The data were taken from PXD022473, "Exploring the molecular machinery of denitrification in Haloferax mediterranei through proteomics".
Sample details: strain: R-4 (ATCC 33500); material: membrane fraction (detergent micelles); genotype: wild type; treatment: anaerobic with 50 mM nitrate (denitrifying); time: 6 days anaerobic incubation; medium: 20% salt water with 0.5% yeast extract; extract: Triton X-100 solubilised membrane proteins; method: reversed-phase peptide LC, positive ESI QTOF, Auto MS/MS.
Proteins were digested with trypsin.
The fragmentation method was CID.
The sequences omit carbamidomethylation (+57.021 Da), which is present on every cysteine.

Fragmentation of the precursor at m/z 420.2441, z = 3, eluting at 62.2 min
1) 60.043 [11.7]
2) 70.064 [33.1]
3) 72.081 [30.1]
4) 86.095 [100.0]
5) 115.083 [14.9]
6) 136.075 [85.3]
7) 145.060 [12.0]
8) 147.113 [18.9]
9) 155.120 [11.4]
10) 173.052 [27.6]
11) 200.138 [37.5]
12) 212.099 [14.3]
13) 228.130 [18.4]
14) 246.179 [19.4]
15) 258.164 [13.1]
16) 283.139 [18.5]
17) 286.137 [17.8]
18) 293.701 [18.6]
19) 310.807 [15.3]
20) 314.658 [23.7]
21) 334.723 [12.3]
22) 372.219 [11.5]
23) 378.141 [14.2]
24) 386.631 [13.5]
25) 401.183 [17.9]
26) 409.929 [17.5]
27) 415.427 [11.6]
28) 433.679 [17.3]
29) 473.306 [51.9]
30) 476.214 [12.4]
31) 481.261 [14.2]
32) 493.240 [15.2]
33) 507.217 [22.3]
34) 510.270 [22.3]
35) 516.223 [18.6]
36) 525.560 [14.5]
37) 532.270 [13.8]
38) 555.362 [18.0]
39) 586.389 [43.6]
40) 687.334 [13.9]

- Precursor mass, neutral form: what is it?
  Multiplying (m/z − 1.00728) by 3 gives a neutral mass of 1257.710 Da.

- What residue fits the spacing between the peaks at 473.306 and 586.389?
  The gap amounts to 113.083; the matching residue is leucine or isoleucine (L/I) at residue mass 113.084.

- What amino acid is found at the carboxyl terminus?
  K = lysine.

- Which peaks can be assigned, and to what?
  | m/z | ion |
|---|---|
| 147.113 | y1 +K |
| 246.179 | y2 +V |
| 473.306 | y4 +QV |
| 586.389 | y5 +I |
| 293.701 | y5^2 |
| 228.130 | b2 +NL |
| 510.270 | b5 +PNA |
| 493.240 | b5-NH3 |
| 200.138 | a2 |
| 283.139 | internal PNA |
| 70.064 | imm P |
| 72.081 | imm V |
| 86.095 | imm L/I |
| 136.075 | imm Y |

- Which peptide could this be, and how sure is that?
  NLPNAYIQVVK
Confidence: 99%
Could also be: none